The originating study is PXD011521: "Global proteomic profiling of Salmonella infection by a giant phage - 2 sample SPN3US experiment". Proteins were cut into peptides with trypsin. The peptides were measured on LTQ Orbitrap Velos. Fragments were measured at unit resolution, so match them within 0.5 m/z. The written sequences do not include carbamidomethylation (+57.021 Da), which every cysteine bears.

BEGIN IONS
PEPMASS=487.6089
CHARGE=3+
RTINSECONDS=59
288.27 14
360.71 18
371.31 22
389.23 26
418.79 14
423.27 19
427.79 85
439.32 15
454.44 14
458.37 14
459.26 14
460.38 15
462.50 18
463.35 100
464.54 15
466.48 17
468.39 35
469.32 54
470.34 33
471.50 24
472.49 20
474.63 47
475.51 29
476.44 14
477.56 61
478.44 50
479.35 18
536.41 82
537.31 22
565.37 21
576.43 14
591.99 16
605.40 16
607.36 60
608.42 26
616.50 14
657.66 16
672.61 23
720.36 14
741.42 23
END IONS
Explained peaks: y4 (389.23); y5 +F (536.41); y6 +A (607.36); y7 +L (720.36); y7^2 (360.71); b7 (741.42); b8^2 +L (427.79); b9^2 +A (463.35); b11^2 +FG (565.37); b7^2 or y4-H2O (371.31); b4 or b9-H2O^2 (454.44); y5 iso1 (537.31); y6 iso1 (608.42)
Putative peptide: RPISSSLLAFGGQK
Assignment confidence: confident
Lower-ranked matches: none in contention
Mods: none
Formula: C65H109N19O19
Calculated mass: 1459.8147 Da
Error: -6.7 ppm
Bond coverage: 5 of 13
Precursor neutral mass: 1459.805 Da
Order not fixed by the main ion series: R1-L7, G12-K14